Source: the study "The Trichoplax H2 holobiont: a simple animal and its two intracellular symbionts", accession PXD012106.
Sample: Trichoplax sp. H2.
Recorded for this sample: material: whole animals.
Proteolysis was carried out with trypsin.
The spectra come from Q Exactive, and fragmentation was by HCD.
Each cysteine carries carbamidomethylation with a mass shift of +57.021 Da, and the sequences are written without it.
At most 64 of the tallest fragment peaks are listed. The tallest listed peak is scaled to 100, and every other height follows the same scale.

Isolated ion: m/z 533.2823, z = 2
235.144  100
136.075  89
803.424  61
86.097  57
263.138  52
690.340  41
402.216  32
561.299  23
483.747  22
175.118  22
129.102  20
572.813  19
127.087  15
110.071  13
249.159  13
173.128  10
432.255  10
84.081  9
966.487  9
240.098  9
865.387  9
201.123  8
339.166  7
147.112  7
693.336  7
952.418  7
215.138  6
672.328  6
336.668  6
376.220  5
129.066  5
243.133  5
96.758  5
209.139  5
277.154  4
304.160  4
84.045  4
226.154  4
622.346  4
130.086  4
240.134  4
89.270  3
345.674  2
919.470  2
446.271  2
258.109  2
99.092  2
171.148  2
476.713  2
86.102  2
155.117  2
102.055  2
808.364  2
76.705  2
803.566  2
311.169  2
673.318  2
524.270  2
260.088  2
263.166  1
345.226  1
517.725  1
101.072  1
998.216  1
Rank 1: VYLEEKER
Posterior probability: 99%
Modifications: none
Formula: C47H76N12O16
Precursor error: -0.2 ppm
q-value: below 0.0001
Source protein: 40S ribosomal protein S7 (TRIADDRAFT_63335, B3S2P5)
Position in protein: 154-161
Precursor neutral mass: 1064.550 Da
Order not fixed by the main ion series: none
Annotation: 175.12 (y1), 304.16 (y2), 432.26 (y3), 561.30 (y4), 690.34 (y5), 345.67 (y5++), 803.42 (y6), 402.22 (y6++), 966.49 (y7), 483.75 (y7++), 263.14 (b2), 376.22 (b3), 672.33 (y5-H2O), 673.32 (y5-NH3), 336.67 (y5-H2O++), 235.14 (a2), 215.14 (LE-CO internal), 243.13 (LE internal), 249.16 (YL-CO internal), 277.15 (YL internal), 84.05 (imm(E-H2O)), 84.08 (imm(K-NH3)), 86.10 (imm(L/I)), 102.06 (imm(E)), 136.08 (imm(Y))